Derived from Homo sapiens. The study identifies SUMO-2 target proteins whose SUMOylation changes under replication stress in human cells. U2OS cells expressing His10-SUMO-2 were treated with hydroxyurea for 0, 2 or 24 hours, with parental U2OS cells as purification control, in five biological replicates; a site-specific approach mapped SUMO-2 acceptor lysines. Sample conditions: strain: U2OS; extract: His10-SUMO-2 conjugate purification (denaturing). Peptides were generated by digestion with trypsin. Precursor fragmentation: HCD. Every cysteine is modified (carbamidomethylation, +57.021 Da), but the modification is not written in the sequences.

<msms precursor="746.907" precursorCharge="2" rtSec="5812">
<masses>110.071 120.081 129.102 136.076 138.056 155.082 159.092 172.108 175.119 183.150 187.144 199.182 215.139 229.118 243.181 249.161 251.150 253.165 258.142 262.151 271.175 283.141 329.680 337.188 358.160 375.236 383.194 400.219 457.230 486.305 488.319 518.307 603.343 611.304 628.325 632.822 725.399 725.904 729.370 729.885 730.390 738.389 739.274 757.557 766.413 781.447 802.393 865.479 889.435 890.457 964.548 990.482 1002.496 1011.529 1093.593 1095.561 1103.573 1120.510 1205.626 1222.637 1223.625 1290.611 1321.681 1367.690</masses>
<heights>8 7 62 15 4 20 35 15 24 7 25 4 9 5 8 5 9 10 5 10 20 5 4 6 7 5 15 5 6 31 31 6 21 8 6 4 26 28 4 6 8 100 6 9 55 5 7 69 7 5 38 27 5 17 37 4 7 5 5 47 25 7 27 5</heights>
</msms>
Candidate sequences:
#1 (carb)-KVEEVVYDLSIR, probability 99%
Formula: C66H109N17O22 | Protein match: Translin (TSN, Q15631) | Residues: 204-215 | Precursor neutral mass: 1491.799 Da | Residues the ladder does not order: none
Fragment assignments:
738.39 → parent-NH3++
865.48 → y7+
766.41 → y6+
1222.64 → y10+
964.55 → y8+
1093.59 → y9+
488.32 → y4+
1321.68 → y11+
175.12 → y1+
603.34 → y5+
271.18 → b2+
172.11 → b1+
383.19 → b3-NH3+
136.08 → imm. Y
253.17 → b2-H2O+
243.18 → a2+
611.30 → b5-NH3+
358.16 → internal-VEE
457.23 → internal-VEEV
628.33 → b5+
890.46 → b7+
229.12 → internal-VE
1205.63 → b10+
375.24 → y3+
400.22 → b3+